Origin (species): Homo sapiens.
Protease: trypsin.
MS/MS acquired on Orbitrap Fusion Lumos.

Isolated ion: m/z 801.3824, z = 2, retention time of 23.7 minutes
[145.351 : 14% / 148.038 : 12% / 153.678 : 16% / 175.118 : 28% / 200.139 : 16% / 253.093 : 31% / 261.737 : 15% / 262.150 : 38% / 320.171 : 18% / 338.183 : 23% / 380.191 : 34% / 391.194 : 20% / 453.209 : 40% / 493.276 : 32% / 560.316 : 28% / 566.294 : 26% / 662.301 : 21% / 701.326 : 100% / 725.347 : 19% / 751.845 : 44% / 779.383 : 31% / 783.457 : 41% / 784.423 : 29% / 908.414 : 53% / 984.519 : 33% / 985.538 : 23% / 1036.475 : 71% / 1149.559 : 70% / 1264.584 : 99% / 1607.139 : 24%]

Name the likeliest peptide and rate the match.
VTHDLQEMKEESR, 99%

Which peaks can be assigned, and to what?
175.12 = y1, 262.15 = y2, 391.19 = y3, 908.41 = y7, 1036.48 = y8, 1149.56 = y9, 1264.58 = y10, 701.33 = y11++, 751.85 = y12++, 338.18 = b3, 453.21 = b4, 566.29 = b5, 320.17 = b3-H2O, 662.30 = b11-NH3++, 253.09 = int(HD)

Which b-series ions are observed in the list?
b3, b4 and b5.

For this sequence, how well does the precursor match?
The computed m/z is 801.3830; the error is therefore -0.8 ppm.